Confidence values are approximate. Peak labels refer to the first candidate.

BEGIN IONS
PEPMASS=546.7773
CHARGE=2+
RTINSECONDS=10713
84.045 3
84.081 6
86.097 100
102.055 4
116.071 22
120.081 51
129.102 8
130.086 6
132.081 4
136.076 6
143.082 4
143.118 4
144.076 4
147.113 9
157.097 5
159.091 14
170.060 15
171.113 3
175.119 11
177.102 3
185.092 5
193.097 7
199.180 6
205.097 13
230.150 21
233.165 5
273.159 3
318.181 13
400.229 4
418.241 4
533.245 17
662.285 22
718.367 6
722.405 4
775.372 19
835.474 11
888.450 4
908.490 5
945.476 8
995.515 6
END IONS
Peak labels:
mz,ion
86.097,imm(L/I)
120.081,imm(F)
662.285,y5
775.372,y6
533.245,y4
159.091,imm(W)
318.181,b3
205.097,b2
175.119,y1
945.476,y8
888.450,y7
102.055,imm(E)
143.118,internal GL-CO
177.102,a2
171.113,internal GL
84.045,imm(E-H2O)
Call: FGLLEGWDR
Match confidence: confident
Modified residues: none; Elemental formula: C51H73N13O14; Error: +0.0 ppm; Intensity explained: 62%; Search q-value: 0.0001; Stretches of unproven order: G6-D8

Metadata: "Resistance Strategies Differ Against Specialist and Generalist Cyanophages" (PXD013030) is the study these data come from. Experimental condition: organism: Synechococcus; treatment: uninfected. Proteolysis: trypsin. The peptide ions were fragmented by HCD; the mass spectrometer was Q Exactive.